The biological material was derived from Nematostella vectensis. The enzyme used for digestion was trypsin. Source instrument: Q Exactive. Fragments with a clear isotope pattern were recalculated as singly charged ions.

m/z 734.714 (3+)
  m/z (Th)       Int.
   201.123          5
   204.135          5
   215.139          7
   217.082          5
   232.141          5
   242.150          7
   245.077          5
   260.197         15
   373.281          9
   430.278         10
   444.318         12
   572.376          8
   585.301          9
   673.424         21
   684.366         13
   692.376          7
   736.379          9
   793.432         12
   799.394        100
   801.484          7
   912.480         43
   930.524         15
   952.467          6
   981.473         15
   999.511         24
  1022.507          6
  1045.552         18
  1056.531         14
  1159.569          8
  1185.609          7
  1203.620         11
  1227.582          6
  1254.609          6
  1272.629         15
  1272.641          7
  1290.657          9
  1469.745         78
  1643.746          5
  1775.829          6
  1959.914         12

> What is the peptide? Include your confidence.
AIRDEVDISGTDEQTQALLK, 0.99

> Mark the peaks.
internal-IS = 201.12 | internal-TD = 217.08 | internal-DE = 245.08 | y(2) = 260.20 | y(3) = 373.28 | y(4) = 444.32 | y(5) = 572.38 | b(5) = 585.30 | y(6) = 673.42 | b(6) = 684.37 | b(7) = 799.39 | y(7) = 801.48 | b(8) = 912.48 | y(8) = 930.52 | b(9) = 999.51 | y(9) = 1045.55 | b(10) = 1056.53 | y(11)-H2O = 1185.61 | y(11) = 1203.62 | y(12)-H2O = 1272.64 | y(12) = 1290.66

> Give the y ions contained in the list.
y2, y3, y4, y5, y6, y7, y8, y9, y11 and y12.

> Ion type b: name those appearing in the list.
b5, b6, b7, b8, b9 and b10.

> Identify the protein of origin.
Retinol dehydrogenase 8 (NEMVEDRAFT_v1g165005, A7S0P8), residues 232 to 251; the same sequence is also encoded elsewhere (other genes: 1).